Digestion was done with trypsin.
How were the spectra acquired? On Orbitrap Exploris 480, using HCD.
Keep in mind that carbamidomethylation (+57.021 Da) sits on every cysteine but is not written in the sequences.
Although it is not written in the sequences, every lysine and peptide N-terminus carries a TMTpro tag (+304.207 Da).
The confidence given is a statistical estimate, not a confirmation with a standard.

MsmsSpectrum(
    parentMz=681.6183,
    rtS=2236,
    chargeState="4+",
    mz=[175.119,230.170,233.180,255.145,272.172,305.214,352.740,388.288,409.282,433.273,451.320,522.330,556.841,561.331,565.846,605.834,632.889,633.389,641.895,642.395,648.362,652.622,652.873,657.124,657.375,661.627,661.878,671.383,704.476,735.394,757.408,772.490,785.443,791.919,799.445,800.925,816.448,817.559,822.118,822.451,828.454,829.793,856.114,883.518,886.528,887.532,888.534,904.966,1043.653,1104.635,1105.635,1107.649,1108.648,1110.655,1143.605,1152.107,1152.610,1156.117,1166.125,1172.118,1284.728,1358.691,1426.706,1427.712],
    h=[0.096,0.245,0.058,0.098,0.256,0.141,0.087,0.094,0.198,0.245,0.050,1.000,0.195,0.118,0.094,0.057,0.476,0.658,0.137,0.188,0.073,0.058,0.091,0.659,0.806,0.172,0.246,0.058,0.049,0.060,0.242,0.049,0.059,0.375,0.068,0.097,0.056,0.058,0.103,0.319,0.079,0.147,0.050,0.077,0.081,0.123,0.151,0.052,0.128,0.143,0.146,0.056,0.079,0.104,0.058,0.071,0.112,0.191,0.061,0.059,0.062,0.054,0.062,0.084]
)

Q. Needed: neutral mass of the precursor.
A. That works out to 2722.444 Da: (m/z − 1.00728) × 4.

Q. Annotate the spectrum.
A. 522.33 (y6++), 657.38 (prec-H3PO4++++ 13C), 657.12 (prec-H3PO4++++), 791.92 (b10-H3PO4++), 272.17 (y2), 433.27 (b1), 757.41 (b9++), 409.28 (y4++), 556.84 (y7-H3PO4++), 305.21 (tag ion), 1043.65 (y6), 561.33 (b2), 255.15 (y2-NH3), 175.12 (y1), 352.74 (y3++), 648.36 (b3), 1284.73 (y9-H3PO4), 735.39 (b4), 671.38 (b7++), 817.56 (y4), 605.83 (y7++), 904.97 (b12-H3PO4++), 772.49 (int(PELK)), 704.48 (y3)

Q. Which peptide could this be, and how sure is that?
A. QQSSSSKGDS(+79.97)PELKPR (confidence 0.99)

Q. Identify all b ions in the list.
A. b1, b2, b3, b4, b7 and b9.

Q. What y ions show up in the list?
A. y1, y2, y3, y4, y6 and y7.

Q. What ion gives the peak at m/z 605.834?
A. The ion y7++ accounts for m/z 605.834: the last 7 residues (SPELKPR), charge 2+.